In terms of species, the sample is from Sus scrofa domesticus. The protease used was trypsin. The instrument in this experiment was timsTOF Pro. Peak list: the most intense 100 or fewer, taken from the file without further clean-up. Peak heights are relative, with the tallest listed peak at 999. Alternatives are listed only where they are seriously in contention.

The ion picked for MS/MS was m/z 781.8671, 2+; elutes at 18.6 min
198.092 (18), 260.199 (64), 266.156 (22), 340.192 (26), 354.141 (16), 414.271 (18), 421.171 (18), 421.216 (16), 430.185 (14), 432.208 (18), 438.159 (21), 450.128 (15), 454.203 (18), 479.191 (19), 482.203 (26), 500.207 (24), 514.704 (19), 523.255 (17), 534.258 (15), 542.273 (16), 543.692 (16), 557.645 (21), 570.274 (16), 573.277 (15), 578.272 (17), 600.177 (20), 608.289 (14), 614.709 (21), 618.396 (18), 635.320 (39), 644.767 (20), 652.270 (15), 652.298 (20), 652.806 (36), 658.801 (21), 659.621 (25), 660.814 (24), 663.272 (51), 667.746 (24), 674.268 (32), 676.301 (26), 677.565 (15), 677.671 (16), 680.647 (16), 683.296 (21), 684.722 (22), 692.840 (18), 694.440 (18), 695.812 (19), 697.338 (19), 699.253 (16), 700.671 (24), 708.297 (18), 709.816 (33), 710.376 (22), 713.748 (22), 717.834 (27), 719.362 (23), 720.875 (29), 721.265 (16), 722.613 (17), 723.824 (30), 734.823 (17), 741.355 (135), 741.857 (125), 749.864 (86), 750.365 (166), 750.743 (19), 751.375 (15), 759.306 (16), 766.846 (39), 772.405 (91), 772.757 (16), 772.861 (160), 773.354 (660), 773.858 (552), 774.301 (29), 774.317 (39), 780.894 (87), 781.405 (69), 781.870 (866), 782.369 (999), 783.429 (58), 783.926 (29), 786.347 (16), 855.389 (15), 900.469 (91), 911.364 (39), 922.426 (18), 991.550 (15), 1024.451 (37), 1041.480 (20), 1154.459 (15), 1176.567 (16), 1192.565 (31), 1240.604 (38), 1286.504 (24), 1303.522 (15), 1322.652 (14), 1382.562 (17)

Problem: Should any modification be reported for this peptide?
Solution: Yes, the peptide has oxidation on M9.

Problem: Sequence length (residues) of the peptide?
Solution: 12 residues.

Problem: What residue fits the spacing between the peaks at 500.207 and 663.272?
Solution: Gap of 163.065 observed, consistent with residue mass 163.063 for tyrosine (Y).

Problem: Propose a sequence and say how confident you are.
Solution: QNQEYQHLM[+15.9949]DIK, confident

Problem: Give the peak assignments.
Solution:
- 260.199: y2
- 772.405: y6
- 900.469: y7
- 1192.565: y9
- 660.814: y10^2
- 717.834: y11^2
- 500.207: b4
- 663.272: b5
- 1041.480: b8
- 1303.522: b10
- 652.270: b10^2
- 523.255: y8-H2O^2
- 652.298: y10-NH3^2
- 354.141: b3-NH3
- 482.203: b4-H2O
- 774.301: b6-NH3
- 911.364: b7-NH3
- 1024.451: b8-NH3
- 1286.504: b10-NH3
- 749.864: parent-CH4SO^2
- 772.861: parent-H2O^2
- 773.354: parent-NH3^2
- 781.870: parent^2
- 421.171: internal-QEY
- 542.273: internal-YQHL
- 773.858: parent-NH3^2+i
- 782.369: parent^2+i

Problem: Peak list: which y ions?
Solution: y2, y6, y7, y9, y10 and y11.